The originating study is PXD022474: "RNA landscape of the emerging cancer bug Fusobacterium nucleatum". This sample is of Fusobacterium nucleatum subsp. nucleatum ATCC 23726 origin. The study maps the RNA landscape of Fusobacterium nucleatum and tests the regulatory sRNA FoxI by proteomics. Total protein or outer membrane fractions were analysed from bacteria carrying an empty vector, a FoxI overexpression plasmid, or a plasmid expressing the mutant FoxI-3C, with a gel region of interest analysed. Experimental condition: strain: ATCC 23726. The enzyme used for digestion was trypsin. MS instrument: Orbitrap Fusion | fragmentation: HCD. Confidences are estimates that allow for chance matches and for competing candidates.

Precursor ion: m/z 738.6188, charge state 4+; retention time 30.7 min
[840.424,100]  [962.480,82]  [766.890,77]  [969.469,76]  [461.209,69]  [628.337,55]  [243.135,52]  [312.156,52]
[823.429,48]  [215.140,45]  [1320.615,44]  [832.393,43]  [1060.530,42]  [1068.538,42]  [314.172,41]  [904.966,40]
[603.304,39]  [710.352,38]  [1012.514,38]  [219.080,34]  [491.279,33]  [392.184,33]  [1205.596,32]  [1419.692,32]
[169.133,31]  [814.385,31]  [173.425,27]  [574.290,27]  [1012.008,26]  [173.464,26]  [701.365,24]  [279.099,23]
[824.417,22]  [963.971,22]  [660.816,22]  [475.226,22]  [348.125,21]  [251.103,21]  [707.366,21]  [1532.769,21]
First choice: IEAM(ox)IGNSPVDYIIVN(deam)HVEPDHSGSIK
Posterior probability: 0.99
Modified residues: oxidation on M4 and deamidation on N16
Elemental formula: C129H203N33O44S
Precursor error: +2.7 ppm
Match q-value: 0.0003
Taxon: Fusobacterium nucleatum
Precursor neutral mass: 2950.446 Da
Stretches of unproven order: I1-E2, G6-S8, P20-D21, S23-K27
Peak annotations: 215.140 [a(2)]; 219.080 [int AM(ox)]; 243.135 [b(2)]; 251.103 [int DY-CO]; 279.099 [int DY]; 312.156 [int PVD]; 314.172 [b(3)]; 348.125 [int EAM(ox)]; 392.184 [int DYI]; 461.209 [b(4)]; 491.279 [y(5)]; 574.290 [b(5)]; 603.304 [y(11) 2+]; 628.337 [y(6)]; 660.816 [y(12) 2+]; 707.366 [y(19) 3+]; 710.352 [y(13) 2+]; 766.890 [y(14) 2+]; 814.385 [b(8)-H2O]; 823.429 [y(15) 2+]; 832.393 [b(8)]; 840.424 [y(8)]; 904.966 [y(16) 2+]; 962.480 [y(17) 2+]; 969.469 [y(9)]; 1012.008 [y(18) 2+]; 1012.514 [y(18) 2+ M+1]; 1060.530 [y(19) 2+]; 1068.538 [y(10)]; 1205.596 [y(11)]; 1320.615 [y(12)]; 1419.692 [b(13)]; 1532.769 [b(14)]